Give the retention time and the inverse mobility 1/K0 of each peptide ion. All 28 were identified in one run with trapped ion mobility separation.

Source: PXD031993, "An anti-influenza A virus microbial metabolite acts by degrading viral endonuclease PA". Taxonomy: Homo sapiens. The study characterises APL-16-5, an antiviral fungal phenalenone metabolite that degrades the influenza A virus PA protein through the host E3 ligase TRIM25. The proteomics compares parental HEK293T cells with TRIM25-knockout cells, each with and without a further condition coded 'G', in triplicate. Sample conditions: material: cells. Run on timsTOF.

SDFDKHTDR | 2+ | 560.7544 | 6.6 min | 0.879
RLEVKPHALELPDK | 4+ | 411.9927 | 25.7 min | 0.795
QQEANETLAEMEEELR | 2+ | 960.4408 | 59.3 min | 1.124
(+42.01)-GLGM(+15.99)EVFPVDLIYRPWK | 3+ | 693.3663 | 70.8 min | 0.955
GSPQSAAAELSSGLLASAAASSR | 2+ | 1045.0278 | 67.0 min | 1.220
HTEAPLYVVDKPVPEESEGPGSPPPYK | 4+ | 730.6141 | 40.3 min | 1.010
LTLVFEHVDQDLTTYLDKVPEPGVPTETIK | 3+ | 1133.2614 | 80.7 min | 1.215
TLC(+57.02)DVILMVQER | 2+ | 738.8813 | 70.3 min | 1.011
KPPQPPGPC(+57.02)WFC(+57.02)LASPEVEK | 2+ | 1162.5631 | 61.1 min | 1.274
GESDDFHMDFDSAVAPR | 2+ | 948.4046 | 48.5 min | 1.135
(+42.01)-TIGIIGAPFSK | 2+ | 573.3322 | 51.9 min | 0.939
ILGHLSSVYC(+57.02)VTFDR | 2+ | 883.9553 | 52.9 min | 1.113
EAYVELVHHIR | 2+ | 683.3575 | 29.7 min | 0.997
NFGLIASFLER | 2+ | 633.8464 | 81.8 min | 0.956
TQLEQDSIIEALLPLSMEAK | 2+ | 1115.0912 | 88.5 min | 1.218
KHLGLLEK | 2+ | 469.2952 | 10.9 min | 0.832
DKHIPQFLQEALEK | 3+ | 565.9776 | 52.7 min | 0.817
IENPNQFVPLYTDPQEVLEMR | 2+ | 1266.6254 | 80.7 min | 1.324
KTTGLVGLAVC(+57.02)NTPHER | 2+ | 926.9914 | 28.2 min | 1.133
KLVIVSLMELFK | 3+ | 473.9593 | 85.8 min | 0.816
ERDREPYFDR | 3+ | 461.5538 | 11.7 min | 0.770
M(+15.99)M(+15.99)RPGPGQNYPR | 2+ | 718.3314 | 26.0 min | 0.981
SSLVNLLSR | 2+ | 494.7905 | 51.9 min | 0.845
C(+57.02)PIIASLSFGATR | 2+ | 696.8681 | 61.0 min | 0.989
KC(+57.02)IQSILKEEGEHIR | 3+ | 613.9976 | 25.9 min | 0.891
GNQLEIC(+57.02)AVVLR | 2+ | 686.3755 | 57.5 min | 0.990
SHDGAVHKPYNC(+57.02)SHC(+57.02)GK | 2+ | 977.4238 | 6.4 min | 1.130
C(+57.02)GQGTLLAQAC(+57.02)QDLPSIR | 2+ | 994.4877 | 60.8 min | 1.172